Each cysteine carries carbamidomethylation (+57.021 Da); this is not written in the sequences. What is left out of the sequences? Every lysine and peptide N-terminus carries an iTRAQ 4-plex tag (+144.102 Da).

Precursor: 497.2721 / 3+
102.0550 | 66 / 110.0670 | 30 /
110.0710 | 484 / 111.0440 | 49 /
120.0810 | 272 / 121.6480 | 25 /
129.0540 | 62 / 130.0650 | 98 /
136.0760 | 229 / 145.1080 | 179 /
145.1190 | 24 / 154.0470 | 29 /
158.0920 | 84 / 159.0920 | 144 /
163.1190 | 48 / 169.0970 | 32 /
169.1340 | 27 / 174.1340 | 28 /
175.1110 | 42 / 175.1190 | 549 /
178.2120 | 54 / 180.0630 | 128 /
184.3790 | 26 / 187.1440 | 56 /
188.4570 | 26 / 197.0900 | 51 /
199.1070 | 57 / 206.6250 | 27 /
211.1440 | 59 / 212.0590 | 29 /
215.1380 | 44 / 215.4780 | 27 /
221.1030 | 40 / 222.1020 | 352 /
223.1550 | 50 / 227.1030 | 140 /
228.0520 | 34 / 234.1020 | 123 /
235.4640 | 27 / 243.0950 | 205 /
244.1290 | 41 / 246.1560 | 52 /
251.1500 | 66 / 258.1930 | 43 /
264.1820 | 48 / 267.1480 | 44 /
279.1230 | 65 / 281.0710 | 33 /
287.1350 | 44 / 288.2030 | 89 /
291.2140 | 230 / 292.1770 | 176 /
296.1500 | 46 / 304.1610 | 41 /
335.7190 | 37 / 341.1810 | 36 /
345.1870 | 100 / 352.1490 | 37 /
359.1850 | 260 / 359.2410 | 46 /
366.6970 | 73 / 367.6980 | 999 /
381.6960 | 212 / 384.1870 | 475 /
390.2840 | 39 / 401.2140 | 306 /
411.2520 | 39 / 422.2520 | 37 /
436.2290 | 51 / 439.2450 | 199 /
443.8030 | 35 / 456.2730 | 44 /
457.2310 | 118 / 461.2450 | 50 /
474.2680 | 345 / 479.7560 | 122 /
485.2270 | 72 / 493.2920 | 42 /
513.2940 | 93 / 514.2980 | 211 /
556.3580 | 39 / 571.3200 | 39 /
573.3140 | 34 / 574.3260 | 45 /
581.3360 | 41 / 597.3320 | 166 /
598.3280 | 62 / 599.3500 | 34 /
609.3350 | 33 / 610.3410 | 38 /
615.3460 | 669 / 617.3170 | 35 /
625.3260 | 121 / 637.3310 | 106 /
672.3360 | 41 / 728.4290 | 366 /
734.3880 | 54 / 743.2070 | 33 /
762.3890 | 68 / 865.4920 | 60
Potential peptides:
- FFWHLTLPER 99%
Modifications: only the fixed ones
Elemental formula: C71[13C]3H104N17[15N]O15
Explained intensity: 50%
Protein match: Caspase-6 (Casp6, O08738)
Protein's organism: Mus musculus
Measured neutral mass: 1488.794 Da
Labelled peaks: 102.0550 -> Imm-E; 110.0710 -> Imm-H; 120.0810 -> Imm-F; 145.1080 -> intact tag; 158.0920 -> y1-NH3; 159.0920 -> Imm-W; 175.1190 -> y1; 187.1440 -> int. LT-CO; 199.1070 -> int. PE-CO; 211.1440 -> int. LP; 215.1380 -> int. LT; 223.1550 -> int. HL-CO; 227.1030 -> int. PE; 251.1500 -> int. HL; 264.1820 -> a1; 287.1350 -> y2-NH3; 292.1770 -> b1; 304.1610 -> y2; 381.6960 -> b4^2; 384.1870 -> y3-NH3; 401.2140 -> y3; 411.2520 -> a2; 439.2450 -> b2; 479.7560 -> b6-H2O^2; 514.2980 -> y4; 597.3320 -> a3; 615.3460 -> y5; 625.3260 -> b3; 728.4290 -> y6; 734.3880 -> a4; 762.3890 -> b4; 865.4920 -> y7

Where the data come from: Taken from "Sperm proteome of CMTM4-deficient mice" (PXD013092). The sample was taken from Mus musculus. Sample details: material: sperm; itraq mix: Cmtm4 knockout and wild type. Protein digestion was performed with trypsin. Instrument for these spectra: Q Exactive.